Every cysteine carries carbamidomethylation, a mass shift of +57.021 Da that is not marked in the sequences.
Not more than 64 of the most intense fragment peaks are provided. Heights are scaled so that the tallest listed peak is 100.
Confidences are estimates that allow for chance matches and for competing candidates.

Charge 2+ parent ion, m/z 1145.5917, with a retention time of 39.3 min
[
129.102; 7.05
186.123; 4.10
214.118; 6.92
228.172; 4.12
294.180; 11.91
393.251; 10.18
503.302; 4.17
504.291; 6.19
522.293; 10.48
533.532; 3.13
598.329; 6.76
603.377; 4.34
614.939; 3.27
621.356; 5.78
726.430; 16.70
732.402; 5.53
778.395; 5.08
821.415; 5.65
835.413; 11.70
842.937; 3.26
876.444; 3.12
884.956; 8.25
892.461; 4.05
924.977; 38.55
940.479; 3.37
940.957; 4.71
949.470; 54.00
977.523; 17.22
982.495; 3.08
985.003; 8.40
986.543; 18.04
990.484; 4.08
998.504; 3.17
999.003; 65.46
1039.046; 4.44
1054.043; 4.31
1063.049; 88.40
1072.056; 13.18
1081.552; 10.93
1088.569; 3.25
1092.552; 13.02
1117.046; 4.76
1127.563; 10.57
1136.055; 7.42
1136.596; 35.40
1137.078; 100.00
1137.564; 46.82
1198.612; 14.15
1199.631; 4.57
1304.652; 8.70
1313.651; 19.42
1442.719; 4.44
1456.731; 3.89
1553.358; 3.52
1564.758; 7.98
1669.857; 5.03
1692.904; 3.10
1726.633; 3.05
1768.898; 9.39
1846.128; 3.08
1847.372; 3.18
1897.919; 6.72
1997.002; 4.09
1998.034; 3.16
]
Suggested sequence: NVIDRKPYPDDENLVEVKF (almost certain, 99%)
Mods: none
Calculated monoisotopic mass: 2289.1641 Da
Mass error: +2.1 ppm
Share of listed intensity explained: 78%
Neutral mass: 2289.169 Da
Residues the ladder does not order: P7-Y8, P9-D10, N13-L14
Peak annotations:
mz,ion
294.18,y2
393.25,y3
522.29,y4
621.36,y5
977.52,y8
1092.55,y9
1304.65,y11
1564.76,y13
924.98,y15 2+
982.50,y16 2+
1039.05,y17 2+
1088.57,y18 2+
214.12,b2
598.33,b5
726.43,b6
986.54,b8
1198.61,b10
1313.65,b11
1442.72,b12
835.41,b14 2+
1768.90,b15
884.96,b15 2+
1897.92,b16
949.47,b16 2+
1997.00,b17
999.00,b17 2+
1063.05,b18 2+
504.29,y4-H2O
876.44,b15-NH3 2+
940.48,b16-H2O 2+
940.96,b16-NH3 2+
990.48,b17-NH3 2+
1054.04,b18-H2O 2+
186.12,a2
1136.60,p-H2O 2+
1137.08,p-NH3 2+
228.17,internal VK

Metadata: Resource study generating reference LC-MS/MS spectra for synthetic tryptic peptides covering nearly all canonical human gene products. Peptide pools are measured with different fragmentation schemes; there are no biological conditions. Sample conditions: run type: standard. The spectra were recorded with HCD fragmentation. Sample: chemically synthesised peptides.